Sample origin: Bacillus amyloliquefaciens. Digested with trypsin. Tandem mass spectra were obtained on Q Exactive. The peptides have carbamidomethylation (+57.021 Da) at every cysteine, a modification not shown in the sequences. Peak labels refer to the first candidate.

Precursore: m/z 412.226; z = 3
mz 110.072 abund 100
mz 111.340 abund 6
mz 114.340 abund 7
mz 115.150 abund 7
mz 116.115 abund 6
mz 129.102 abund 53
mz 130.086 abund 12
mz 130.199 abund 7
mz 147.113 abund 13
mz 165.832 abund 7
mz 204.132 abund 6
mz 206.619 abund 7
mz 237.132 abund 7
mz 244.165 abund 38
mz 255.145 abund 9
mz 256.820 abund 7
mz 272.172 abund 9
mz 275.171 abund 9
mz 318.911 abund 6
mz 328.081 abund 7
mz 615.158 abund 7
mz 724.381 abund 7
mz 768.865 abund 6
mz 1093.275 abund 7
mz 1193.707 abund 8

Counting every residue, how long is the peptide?
A total of 12 residues.

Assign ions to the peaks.
y1 +K (147.113), y2 +G (204.132), y3 +A (275.171), y4++ +H (206.619), b5++ (255.145), y1-H2O (129.102), y1-NH3 (130.086), int(VH) (237.132), imm H (110.072)

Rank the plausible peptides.
* KVHSGNTVHAGK, 99%